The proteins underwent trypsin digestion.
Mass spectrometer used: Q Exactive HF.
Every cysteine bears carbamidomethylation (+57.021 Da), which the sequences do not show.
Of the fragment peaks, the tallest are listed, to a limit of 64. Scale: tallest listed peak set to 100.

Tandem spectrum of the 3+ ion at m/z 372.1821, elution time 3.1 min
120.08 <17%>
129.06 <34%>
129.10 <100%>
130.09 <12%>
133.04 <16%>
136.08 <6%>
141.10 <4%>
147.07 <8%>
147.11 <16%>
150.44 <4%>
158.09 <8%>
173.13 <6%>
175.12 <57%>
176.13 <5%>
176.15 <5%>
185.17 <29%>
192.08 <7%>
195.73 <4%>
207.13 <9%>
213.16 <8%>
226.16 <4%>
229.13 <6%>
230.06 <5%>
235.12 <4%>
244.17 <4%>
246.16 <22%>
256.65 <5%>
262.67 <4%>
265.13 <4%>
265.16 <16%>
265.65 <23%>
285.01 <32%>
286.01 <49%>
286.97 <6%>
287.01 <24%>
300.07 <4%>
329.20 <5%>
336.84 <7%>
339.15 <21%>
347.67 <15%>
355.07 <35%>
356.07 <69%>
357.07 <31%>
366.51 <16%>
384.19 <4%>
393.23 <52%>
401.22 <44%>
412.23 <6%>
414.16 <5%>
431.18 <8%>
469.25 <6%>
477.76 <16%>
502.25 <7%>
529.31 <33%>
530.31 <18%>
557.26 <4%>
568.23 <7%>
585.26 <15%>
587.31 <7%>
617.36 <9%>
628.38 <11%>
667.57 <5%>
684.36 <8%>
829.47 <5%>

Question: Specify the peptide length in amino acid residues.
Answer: Residues: 9.

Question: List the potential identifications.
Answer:
#1 CNRPGHFAR | very strong, 99%

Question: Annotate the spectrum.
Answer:
- 120.08: imm F
- 133.04: a(1)
- 158.09: y(1)-NH3
- 175.12: y(1)
- 229.13: y(2)-NH3
- 246.16: y(2)
- 265.65: y(4)²⁺
- 366.51: p-NH3³⁺
- 393.23: y(3)
- 412.23: y(7)-NH3²⁺
- 414.16: b(3)-NH3
- 431.18: b(3)
- 469.25: y(8)-NH3²⁺
- 477.76: y(8)²⁺
- 557.26: a(5)
- 568.23: b(5)-NH3
- 585.26: b(5)
- 587.31: y(5)
- 684.36: y(6)

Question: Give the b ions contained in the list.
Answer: b3 and b5.

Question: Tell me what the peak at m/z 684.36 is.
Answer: The signal at m/z 684.36 is annotated y(6): the last 6 residues (PGHFAR), charge 1+.

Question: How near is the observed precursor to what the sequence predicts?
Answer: Using the theoretical m/z of 372.1823, one obtains an error of -0.5 ppm.

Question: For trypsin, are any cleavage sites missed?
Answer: Zero missed sites.